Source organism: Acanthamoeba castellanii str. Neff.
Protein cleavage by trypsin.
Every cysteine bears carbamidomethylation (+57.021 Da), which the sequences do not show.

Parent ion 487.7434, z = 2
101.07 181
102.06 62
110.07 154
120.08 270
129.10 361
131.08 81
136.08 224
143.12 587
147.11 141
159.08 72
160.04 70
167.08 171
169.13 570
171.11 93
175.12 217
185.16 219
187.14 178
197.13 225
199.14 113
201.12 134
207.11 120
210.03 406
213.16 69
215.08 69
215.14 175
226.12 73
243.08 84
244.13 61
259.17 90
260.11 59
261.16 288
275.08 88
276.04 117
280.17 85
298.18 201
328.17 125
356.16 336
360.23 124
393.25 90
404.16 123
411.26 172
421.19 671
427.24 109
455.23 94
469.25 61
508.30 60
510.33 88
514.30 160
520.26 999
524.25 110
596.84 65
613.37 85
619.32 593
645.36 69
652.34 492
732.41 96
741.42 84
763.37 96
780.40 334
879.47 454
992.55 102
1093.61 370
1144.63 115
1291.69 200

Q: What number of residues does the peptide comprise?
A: The peptide has 8 residues.

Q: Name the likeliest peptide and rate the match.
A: (-17.03)-QMIVVCNK (99%)

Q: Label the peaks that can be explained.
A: 147.11 [y1], 261.16 [y2], 421.19 [y3], 520.26 [y4], 619.32 [y5], 732.41 [y6], 243.08 [b2], 356.16 [b3], 455.23 [b4], 129.10 [y1-H2O], 244.13 [y2-NH3], 404.16 [y3-NH3], 215.08 [a2], 328.17 [a3], 427.24 [a4], 101.07 [immonium Q]

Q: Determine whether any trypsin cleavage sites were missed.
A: No missed cleavages.

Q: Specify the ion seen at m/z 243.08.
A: What appears at m/z 243.08 is b2, namely the first 2 residues (QM), charge 1+.